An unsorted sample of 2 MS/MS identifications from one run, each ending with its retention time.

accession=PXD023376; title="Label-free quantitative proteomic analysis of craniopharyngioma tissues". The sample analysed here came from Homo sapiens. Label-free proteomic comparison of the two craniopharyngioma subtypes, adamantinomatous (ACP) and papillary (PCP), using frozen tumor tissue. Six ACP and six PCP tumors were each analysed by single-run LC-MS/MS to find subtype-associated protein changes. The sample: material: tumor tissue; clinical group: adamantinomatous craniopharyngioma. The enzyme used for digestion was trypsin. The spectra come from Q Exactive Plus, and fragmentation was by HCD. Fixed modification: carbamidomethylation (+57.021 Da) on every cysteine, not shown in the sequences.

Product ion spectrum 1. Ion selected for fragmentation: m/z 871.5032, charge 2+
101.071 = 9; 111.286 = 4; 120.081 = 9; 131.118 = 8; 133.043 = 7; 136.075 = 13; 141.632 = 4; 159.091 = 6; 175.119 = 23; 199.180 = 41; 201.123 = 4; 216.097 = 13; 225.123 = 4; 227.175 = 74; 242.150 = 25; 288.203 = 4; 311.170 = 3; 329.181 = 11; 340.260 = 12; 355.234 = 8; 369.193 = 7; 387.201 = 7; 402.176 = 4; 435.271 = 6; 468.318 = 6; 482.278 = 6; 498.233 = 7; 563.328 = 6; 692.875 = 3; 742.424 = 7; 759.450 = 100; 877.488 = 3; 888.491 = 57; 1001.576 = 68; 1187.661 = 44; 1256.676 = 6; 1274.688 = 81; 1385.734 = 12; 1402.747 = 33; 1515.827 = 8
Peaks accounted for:
  101.071 imm(Q)
  120.081 imm(F)
  159.091 imm(W)
  175.119 y1
  199.180 a2
  216.097 internal-QS
  227.175 b2
  242.150 internal-IQ
  288.203 y2
  311.170 internal-IQS-H2O
  329.181 internal-IQS
  340.260 b3
  355.234 internal-LIQ
  369.193 internal-SWL-H2O
  387.201 internal-SWL
  402.176 internal-QSW
  435.271 y3
  468.318 b4
  563.328 y4
  692.875 y11-H2O^2
  742.424 y6-NH3
  759.450 y6
  888.491 y7
  1001.576 y8
  1187.661 y9
  1256.676 y10-H2O
  1274.688 y10
  1402.747 y11
  1515.827 y12
Matches:
1. LLIQSWLEPVQFLR (99%)
Eluted at 227.0 min

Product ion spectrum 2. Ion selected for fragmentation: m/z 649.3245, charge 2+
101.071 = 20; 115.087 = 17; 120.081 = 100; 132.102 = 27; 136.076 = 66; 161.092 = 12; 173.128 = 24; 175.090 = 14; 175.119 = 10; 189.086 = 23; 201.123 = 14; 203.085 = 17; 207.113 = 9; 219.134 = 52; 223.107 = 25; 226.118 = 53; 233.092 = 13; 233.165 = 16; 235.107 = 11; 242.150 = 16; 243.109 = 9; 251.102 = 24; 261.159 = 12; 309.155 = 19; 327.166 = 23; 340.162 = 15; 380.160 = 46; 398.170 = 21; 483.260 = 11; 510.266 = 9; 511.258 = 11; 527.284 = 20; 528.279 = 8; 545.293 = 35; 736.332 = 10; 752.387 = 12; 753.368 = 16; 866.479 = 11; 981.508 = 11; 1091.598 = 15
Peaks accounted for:
  101.071 imm(Q)
  120.081 imm(F)
  132.102 y1
  136.076 imm(Y)
  161.092 internal-TS-CO
  189.086 internal-TS
  201.123 y2-H2O
  207.113 internal-SF-CO
  219.134 y2
  223.107 a2
  226.118 internal-PQ
  233.092 b2-H2O
  233.165 internal-FL-CO
  235.107 internal-SF
  242.150 internal-LQ
  243.109 internal-QN
  251.102 b2
  261.159 internal-FL
  309.155 internal-PQT-H2O
  327.166 internal-PQT
  340.162 internal-QNP
  380.160 b3-H2O
  398.170 b3
  483.260 a4
  511.258 b4
  527.284 y5-H2O
  545.293 y5
  736.332 b6-NH3
  753.368 b6
Matches:
1. YSFLQNPQTSL (99%)
Eluted at 138.3 min